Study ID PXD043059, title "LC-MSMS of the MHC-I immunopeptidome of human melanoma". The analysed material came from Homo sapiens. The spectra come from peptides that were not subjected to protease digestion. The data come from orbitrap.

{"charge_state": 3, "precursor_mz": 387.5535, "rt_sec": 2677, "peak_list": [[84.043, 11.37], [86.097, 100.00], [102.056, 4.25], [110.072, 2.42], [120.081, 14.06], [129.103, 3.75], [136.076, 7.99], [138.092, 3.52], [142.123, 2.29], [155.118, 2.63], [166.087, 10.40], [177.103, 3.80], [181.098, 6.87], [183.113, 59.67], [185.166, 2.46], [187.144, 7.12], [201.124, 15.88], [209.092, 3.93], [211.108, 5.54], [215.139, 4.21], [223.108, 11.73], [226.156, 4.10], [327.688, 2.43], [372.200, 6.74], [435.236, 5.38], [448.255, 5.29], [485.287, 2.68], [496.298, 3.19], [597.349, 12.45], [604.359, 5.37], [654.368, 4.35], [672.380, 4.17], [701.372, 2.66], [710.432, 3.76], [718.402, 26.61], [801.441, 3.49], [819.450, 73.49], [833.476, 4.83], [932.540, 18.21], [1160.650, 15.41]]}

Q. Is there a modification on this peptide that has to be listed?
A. Modifications to report: none.

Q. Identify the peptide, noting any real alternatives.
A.
#1 EVITNRPKGF: 99%

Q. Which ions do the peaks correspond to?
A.
- immonium L/I, 86.097
- y7, 819.450
- y6, 718.402
- y8, 932.540
- a2, 201.124
- precursor, 1160.650
- immonium F, 120.081
- y2, 223.108
- immonium E-H2O, 84.043
- y1, 166.087
- int IT-CO, 187.144
- int TNR, 372.200
- b2-H2O, 211.108
- y5, 604.359
- y4, 448.255
- a1, 102.056
- int IT, 215.139
- int PK, 226.156
- y7-H2O, 801.441
- int NRPK, 496.298
- int ITNR, 485.287
- y6-NH3, 701.372

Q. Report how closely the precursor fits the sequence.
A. We calculate m/z 387.5523, so the error is +3.2 ppm.

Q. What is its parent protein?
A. A-kinase anchor protein 9 (AKAP9, Q99996), residues 3753 to 3762.

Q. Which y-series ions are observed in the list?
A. y1, y2, y4, y5, y6, y7 and y8.

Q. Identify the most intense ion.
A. The signal at m/z 86.097 corresponds to immonium L/I, namely the immonium ion of leucine or isoleucine.